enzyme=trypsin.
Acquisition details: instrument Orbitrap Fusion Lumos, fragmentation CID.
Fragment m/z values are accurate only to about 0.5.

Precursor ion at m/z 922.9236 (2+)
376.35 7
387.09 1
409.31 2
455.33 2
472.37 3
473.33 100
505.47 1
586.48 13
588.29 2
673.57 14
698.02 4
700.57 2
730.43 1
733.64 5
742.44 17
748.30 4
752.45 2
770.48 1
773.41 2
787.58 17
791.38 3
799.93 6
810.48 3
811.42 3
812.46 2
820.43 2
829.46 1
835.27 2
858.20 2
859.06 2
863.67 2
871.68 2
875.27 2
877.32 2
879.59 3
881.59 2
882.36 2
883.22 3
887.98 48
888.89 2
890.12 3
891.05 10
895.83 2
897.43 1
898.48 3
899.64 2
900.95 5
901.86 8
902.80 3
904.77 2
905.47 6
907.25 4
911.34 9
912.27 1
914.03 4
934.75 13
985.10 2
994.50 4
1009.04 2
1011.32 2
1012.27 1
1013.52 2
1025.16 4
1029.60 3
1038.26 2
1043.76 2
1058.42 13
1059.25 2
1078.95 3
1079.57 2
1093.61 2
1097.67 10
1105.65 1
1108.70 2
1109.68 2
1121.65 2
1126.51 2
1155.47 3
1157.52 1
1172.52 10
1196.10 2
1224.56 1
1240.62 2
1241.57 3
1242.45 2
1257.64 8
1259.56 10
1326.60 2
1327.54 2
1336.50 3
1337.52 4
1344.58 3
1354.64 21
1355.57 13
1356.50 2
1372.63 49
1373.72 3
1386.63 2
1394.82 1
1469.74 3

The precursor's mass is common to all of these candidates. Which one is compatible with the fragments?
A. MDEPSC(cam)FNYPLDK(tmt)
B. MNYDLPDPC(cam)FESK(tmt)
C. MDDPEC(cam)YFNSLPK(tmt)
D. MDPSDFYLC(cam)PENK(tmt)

MDDPEC(cam)YFNSLPK(tmt), listed as C.

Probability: 99%
Fragment ions: 376.35 is y1, 473.33 is y2, 586.48 is y3, 588.29 is b5, 673.57 is y4, 742.44 is y10++, 748.30 is b6, 787.58 is y5, 799.93 is y11++, 911.34 is b7, 912.27 is b7 iso1, 914.03 is prec-H2O++, 934.75 is y6, 1058.42 is b8, 1059.25 is b8 iso1, 1097.67 is y7, 1155.47 is b9-NH3, 1172.52 is b9, 1240.62 is y8-NH3, 1241.57 is b10-H2O, 1257.64 is y8, 1259.56 is b10, 1344.58 is a11, 1354.64 is b11-H2O, 1372.63 is b11, 1373.72 is b11 iso1, 1469.74 is b12